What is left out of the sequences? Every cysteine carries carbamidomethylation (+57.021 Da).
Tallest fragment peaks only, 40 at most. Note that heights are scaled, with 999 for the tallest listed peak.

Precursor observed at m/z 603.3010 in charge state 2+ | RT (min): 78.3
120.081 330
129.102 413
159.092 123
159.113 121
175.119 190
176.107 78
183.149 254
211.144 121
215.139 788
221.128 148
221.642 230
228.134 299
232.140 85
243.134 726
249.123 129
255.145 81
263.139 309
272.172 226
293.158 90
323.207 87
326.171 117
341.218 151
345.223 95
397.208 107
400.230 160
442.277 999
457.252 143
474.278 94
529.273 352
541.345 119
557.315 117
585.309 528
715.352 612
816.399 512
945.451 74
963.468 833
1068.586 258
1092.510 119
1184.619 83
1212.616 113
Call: LEFTWEQPR (very high)
Modifications: none
Calculated mass: 1204.5877 Da
Precursor error: -0.2 ppm
Explained intensity: 52%
Bond coverage: 8 of 8
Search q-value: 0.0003
Protein: S-adenosylmethionine synthase (A0A0F7SXZ6)
Position in protein: 379-387
Neutral mass: 1204.587 Da
Order not shown by the fragments: none
Ion assignments: {"Imm-F": 120.08, "Imm-W": 159.09, "y1": 175.12, "a2": 215.14, "int FT-CO": 221.13, "b2": 243.13, "int FT": 249.12, "y2-NH3": 255.15, "y2": 272.17, "y3": 400.23, "y4": 529.27, "y5": 715.35, "y6": 816.40, "y7-H2O": 945.45, "y7": 963.47, "y8": 1092.51}

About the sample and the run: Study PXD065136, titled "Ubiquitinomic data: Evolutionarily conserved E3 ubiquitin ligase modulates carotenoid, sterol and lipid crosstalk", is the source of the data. Sample organism: Phaffia rhodozyma. The sample: strain: CBS 6938; material: cells; time: 12 h culture; extract: K-ε-GG ubiquitin remnant peptide enrichment. Digestion was done with trypsin. Setup: Q Exactive HF-X, HCD.